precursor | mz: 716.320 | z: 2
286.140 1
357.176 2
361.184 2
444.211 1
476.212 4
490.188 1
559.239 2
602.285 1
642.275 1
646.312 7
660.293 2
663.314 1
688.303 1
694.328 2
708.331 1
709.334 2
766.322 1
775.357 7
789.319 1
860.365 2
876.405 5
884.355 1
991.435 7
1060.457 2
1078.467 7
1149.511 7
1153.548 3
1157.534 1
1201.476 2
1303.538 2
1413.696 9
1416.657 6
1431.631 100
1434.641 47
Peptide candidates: {"YDRIC[Carbamidomethyl]EEAYGR": "possible, 60%"}
Peak annotations: y7 884.355, y9 +RI 1153.548, precursor 1431.631

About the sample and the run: In terms of species, the sample is from Mus musculus. Brain tissue sonicated in urea/SDS lysis buffer, lipid and nucleic acid removal, pre-clearing, enrichment of azide-labelled proteins on DBCO agarose beads, digestion, desalting; nanoElute C18 25 cm, 32 min gradient, timsTOF Pro DDA-PASEF. The sample: extract: BONCAT-labelled protein enrichment (DBCO beads). Enzymatic digestion was performed using trypsin. Instrument used: timsTOF Pro.